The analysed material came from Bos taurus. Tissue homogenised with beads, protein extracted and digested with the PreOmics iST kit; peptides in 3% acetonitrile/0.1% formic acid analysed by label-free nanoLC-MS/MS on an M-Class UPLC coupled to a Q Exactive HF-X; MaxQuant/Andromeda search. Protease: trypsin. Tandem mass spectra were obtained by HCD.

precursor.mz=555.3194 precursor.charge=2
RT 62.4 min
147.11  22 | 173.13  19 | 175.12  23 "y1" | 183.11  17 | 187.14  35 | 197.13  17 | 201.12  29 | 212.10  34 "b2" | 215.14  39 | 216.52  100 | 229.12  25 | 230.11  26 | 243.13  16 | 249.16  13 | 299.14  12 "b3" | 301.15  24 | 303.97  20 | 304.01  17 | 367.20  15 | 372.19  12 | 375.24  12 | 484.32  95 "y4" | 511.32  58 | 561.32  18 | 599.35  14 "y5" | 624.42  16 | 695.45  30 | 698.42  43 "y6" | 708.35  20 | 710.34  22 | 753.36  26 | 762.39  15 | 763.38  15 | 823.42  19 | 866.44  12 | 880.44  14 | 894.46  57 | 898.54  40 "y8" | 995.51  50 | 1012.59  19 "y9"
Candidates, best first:
- PNSIVDPLVR (confidence 0.99)
Mods: none; Monoisotopic mass: 1108.6241 Da; Precursor error: +0.2 ppm; Backbone bonds with an ion: 7 of 9; Protein's organism: Bos taurus; Residues whose order the peaks leave open: P7-V9